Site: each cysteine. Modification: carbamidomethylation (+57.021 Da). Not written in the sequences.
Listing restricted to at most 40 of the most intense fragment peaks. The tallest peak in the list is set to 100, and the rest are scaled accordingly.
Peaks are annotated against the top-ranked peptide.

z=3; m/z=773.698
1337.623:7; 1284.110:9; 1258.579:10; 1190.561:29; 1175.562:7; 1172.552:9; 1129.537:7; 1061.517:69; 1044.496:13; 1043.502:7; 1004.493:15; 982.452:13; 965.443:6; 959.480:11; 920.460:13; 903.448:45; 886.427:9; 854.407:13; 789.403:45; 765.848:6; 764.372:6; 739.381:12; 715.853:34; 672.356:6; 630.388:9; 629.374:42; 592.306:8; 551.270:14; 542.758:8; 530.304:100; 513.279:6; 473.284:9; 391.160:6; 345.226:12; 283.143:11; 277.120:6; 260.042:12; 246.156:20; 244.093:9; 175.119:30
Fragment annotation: 175.119: y1, 246.156: y2, 345.226: y3, 473.284: y4, 530.304: y5, 629.374: y6, 789.403: y7, 903.448: y8, 1004.493: y9, 1061.517: y10, 1190.561: y11, 1337.623: y12, 592.306: b5, 739.381: b6, 854.407: b7, 982.452: b8, 1129.537: b9, 1258.579: b10, 765.848: b13++, 513.279: y5-NH3, 886.427: y8-NH3, 1043.502: y10-H2O, 1044.496: y10-NH3, 1172.552: y11-H2O, 283.143: b3-H2O, 965.443: b8-NH3, 244.093: int. DQ, 277.120: int. FE, 391.160: int. FDQ
Peptide candidates:
  DGKKYFDQFEGTNCVGQVAR [confident]
Modifications: only the fixed ones; Formula: C100H151N29O33S; Intensity explained: 82%; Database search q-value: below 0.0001; Protein match: Enoyl-CoA hydratase/isomerase (FRAAL1641, Q0RQ80); Position in protein: 87-106; Precursor neutral mass: 2318.072 Da

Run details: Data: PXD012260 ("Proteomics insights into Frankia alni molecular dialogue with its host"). This one is from Frankia alni ACN14a. The sample: strain: ACN14a. The protein sample was treated with trypsin for digestion. The peptides were measured on Q Exactive.